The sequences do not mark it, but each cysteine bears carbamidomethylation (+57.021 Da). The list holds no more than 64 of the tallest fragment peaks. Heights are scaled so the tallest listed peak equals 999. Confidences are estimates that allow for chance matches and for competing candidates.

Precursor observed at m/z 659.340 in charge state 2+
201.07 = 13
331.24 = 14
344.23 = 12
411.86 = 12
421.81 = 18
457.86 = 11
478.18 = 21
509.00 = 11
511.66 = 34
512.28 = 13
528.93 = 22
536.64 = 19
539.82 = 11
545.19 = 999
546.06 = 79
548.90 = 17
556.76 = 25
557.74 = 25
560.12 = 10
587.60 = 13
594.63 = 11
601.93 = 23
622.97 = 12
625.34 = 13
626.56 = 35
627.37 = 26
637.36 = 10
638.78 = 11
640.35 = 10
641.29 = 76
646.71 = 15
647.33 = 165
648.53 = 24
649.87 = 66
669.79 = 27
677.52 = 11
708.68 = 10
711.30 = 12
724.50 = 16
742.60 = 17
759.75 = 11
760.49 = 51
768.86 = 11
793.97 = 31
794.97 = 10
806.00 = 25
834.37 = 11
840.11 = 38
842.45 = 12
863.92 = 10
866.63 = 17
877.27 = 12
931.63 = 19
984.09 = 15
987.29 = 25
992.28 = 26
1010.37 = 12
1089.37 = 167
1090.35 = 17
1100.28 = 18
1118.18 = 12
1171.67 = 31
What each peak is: 478.18 -> y4 | 545.19 -> y10++ | 601.93 -> y11++ | 641.29 -> b6 | 840.11 -> b8 | 987.29 -> b9 | 992.28 -> y9 | 1089.37 -> y10 | 1090.35 -> y10 M+1
Proposed sequence: DIPDAEQAFIAK, 99%
Chemical formula: C59H92N14O20
Calculated mass: 1316.6612 Da
Matched intensity: 55%
Backbone bonds with an ion: 6 of 11
From protein: Maltose phosphorylase (C8U37_102181, A0A2T5IQI5)
Protein positions: 267-278
Organism: Trichococcus patagoniensis
Observed mass: 1316.665 Da
Order taken from the database: D4-E6, Q7-A8, I10-K12

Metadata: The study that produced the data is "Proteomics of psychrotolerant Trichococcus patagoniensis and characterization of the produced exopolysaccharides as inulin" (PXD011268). Sample source (organism): Trichococcus patagoniensis. Sample details: strain: DSM 18806T; material: cells; treatment: growth at 0 °C; extract: French press lysate, in-gel tryptic digest; fraction: gel slice a. Peptides were produced with trypsin as the protease. Peptides were fragmented with CID and the spectra were recorded on LTQ Orbitrap. Expect fragment mass errors of up to 0.5 m/z.